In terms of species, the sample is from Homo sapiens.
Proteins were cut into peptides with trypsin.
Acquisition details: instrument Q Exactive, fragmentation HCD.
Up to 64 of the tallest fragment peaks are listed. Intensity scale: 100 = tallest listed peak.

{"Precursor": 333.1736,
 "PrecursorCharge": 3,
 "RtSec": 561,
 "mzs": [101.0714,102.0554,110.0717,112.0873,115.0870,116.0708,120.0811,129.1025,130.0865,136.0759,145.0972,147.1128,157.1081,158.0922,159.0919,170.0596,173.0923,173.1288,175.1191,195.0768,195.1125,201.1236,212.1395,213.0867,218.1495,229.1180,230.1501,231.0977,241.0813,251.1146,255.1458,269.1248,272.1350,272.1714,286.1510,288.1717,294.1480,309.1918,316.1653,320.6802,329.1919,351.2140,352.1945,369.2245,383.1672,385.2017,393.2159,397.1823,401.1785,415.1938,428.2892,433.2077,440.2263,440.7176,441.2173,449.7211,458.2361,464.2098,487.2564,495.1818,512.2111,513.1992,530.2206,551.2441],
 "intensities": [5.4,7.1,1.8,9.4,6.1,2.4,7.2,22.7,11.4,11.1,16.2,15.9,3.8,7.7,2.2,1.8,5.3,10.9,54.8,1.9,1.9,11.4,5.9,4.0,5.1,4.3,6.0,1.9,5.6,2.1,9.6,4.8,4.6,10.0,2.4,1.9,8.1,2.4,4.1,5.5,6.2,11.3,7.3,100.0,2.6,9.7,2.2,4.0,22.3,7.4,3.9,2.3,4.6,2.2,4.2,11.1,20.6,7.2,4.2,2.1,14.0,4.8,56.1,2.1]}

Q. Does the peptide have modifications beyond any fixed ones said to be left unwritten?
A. None to report.

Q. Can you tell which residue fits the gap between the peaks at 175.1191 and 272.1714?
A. The distance between the peaks is 97.0523, which fits the residue mass of proline (P), 97.0528.

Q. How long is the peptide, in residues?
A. It has 8 residues.

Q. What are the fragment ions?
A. y3 at 369.2245, internal EERD at 530.2206, y1 at 175.1191, internal ERD at 401.1785, a2 at 201.1236, y3-18 at 351.2140, y7^2+ at 449.7211, y2 at 272.1714, y6^2+ at 385.2017, y2-17 at 255.1458, immonium R-17 at 112.0873, y1-17 at 158.0922, internal EER at 415.1938, y3-17 at 352.1945, immonium E at 102.0554, y5^2+ at 320.6802, b2 at 229.1180, internal EER-18 at 397.1823, y1-18 at 157.1081, internal ERD-18 at 383.1672, y7-18^2+ at 440.7176

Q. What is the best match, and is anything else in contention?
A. VEERDPPR 99%

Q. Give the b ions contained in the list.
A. b2.

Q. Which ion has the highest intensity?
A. The m/z 369.2245 peak is y3, meaning the last 3 residues (PPR), charge 1+.

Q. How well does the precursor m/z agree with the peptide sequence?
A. Theoretical m/z = 333.1736, thus error = +0.1 ppm.